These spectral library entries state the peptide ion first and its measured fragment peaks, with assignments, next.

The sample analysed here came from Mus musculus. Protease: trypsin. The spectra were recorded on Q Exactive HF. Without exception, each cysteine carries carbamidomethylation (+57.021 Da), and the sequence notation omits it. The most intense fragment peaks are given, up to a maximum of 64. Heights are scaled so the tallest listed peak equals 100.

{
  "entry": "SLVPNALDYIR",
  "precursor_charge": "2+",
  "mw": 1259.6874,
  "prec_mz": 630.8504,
  "msms": [
  {"mz": 101.07, "intensity": 2},
  {"mz": 110.07, "intensity": 4},
  {"mz": 111.04, "intensity": 2},
  {"mz": 120.08, "intensity": 19},
  {"mz": 129.10, "intensity": 4},
  {"mz": 131.07, "intensity": 2},
  {"mz": 133.09, "intensity": 23},
  {"mz": 136.08, "intensity": 12, "label": "Y immonium"},
  {"mz": 139.08, "intensity": 2},
  {"mz": 143.04, "intensity": 2},
  {"mz": 147.11, "intensity": 3},
  {"mz": 148.06, "intensity": 7},
  {"mz": 155.07, "intensity": 4},
  {"mz": 157.13, "intensity": 2},
  {"mz": 158.09, "intensity": 5, "label": "y1-NH3"},
  {"mz": 159.09, "intensity": 1, "label": "y1-NH3 13C"},
  {"mz": 159.77, "intensity": 2},
  {"mz": 167.08, "intensity": 4},
  {"mz": 169.13, "intensity": 2, "label": "int. VP-CO"},
  {"mz": 173.13, "intensity": 76, "label": "a2"},
  {"mz": 175.12, "intensity": 25, "label": "y1"},
  {"mz": 183.15, "intensity": 3},
  {"mz": 184.11, "intensity": 3, "label": "int. PN-CO"},
  {"mz": 197.13, "intensity": 3, "label": "int. VP"},
  {"mz": 201.12, "intensity": 60, "label": "b2"},
  {"mz": 212.10, "intensity": 23, "label": "int. PN"},
  {"mz": 229.13, "intensity": 2},
  {"mz": 233.16, "intensity": 2},
  {"mz": 249.16, "intensity": 3, "label": "int. YI-CO"},
  {"mz": 253.17, "intensity": 2},
  {"mz": 254.15, "intensity": 2},
  {"mz": 255.17, "intensity": 3},
  {"mz": 261.16, "intensity": 3},
  {"mz": 271.18, "intensity": 3, "label": "y2-NH3"},
  {"mz": 277.15, "intensity": 2, "label": "int. YI"},
  {"mz": 283.14, "intensity": 12, "label": "int. PNA"},
  {"mz": 351.20, "intensity": 5},
  {"mz": 413.67, "intensity": 3},
  {"mz": 451.27, "intensity": 41, "label": "y3"},
  {"mz": 481.25, "intensity": 3, "label": "y8++"},
  {"mz": 499.08, "intensity": 3},
  {"mz": 504.61, "intensity": 3},
  {"mz": 542.34, "intensity": 4},
  {"mz": 549.27, "intensity": 4, "label": "y4-NH3"},
  {"mz": 566.30, "intensity": 22, "label": "y4"},
  {"mz": 573.77, "intensity": 3},
  {"mz": 679.38, "intensity": 21, "label": "y5"},
  {"mz": 750.42, "intensity": 19, "label": "y6"},
  {"mz": 751.41, "intensity": 6},
  {"mz": 847.42, "intensity": 4},
  {"mz": 864.46, "intensity": 37, "label": "y7"},
  {"mz": 961.51, "intensity": 100, "label": "y8"},
  {"mz": 963.51, "intensity": 6},
  {"mz": 1259.65, "intensity": 51}
]
}
Assignment confidence: 0.99

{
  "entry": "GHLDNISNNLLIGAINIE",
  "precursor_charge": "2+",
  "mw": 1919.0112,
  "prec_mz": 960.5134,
  "msms": [
  {"mz": 110.07, "intensity": 8, "label": "H immonium"},
  {"mz": 120.08, "intensity": 20},
  {"mz": 129.10, "intensity": 7},
  {"mz": 136.08, "intensity": 15},
  {"mz": 148.06, "intensity": 19, "label": "y1"},
  {"mz": 157.13, "intensity": 8},
  {"mz": 169.13, "intensity": 6},
  {"mz": 171.11, "intensity": 8},
  {"mz": 173.13, "intensity": 6},
  {"mz": 175.12, "intensity": 5},
  {"mz": 178.06, "intensity": 5},
  {"mz": 183.11, "intensity": 19},
  {"mz": 183.15, "intensity": 6},
  {"mz": 185.13, "intensity": 7},
  {"mz": 195.09, "intensity": 24, "label": "b2"},
  {"mz": 197.13, "intensity": 17},
  {"mz": 199.18, "intensity": 8},
  {"mz": 200.14, "intensity": 95},
  {"mz": 201.12, "intensity": 14},
  {"mz": 211.14, "intensity": 7},
  {"mz": 213.09, "intensity": 5},
  {"mz": 226.08, "intensity": 5},
  {"mz": 228.13, "intensity": 100},
  {"mz": 242.15, "intensity": 32, "label": "int. IGA"},
  {"mz": 243.11, "intensity": 6},
  {"mz": 245.11, "intensity": 57},
  {"mz": 261.14, "intensity": 25, "label": "y2"},
  {"mz": 296.20, "intensity": 7},
  {"mz": 299.17, "intensity": 17, "label": "int. AIN"},
  {"mz": 302.12, "intensity": 15},
  {"mz": 308.17, "intensity": 15, "label": "b3"},
  {"mz": 311.17, "intensity": 7},
  {"mz": 325.19, "intensity": 7},
  {"mz": 327.24, "intensity": 7},
  {"mz": 339.17, "intensity": 9},
  {"mz": 341.22, "intensity": 6, "label": "int. NLL"},
  {"mz": 356.19, "intensity": 28, "label": "int. GAIN"},
  {"mz": 360.14, "intensity": 5},
  {"mz": 423.20, "intensity": 7, "label": "b4"},
  {"mz": 424.26, "intensity": 10},
  {"mz": 425.21, "intensity": 8},
  {"mz": 452.25, "intensity": 9},
  {"mz": 453.24, "intensity": 6},
  {"mz": 469.28, "intensity": 21},
  {"mz": 483.23, "intensity": 7, "label": "b9++"},
  {"mz": 508.25, "intensity": 6},
  {"mz": 517.76, "intensity": 6},
  {"mz": 525.27, "intensity": 5},
  {"mz": 535.29, "intensity": 6},
  {"mz": 537.24, "intensity": 19, "label": "b5"},
  {"mz": 542.29, "intensity": 6},
  {"mz": 605.30, "intensity": 6},
  {"mz": 622.33, "intensity": 6, "label": "a6"},
  {"mz": 650.32, "intensity": 28, "label": "b6"},
  {"mz": 781.41, "intensity": 6},
  {"mz": 965.44, "intensity": 36, "label": "b9"},
  {"mz": 966.46, "intensity": 8},
  {"mz": 1061.50, "intensity": 8, "label": "b10-NH3"},
  {"mz": 1078.53, "intensity": 63, "label": "b10"},
  {"mz": 1174.59, "intensity": 9, "label": "b11-NH3"},
  {"mz": 1175.57, "intensity": 9},
  {"mz": 1191.62, "intensity": 36, "label": "b11"},
  {"mz": 1523.29, "intensity": 9},
  {"mz": 1552.15, "intensity": 9}
]
}
Assignment confidence: 0.99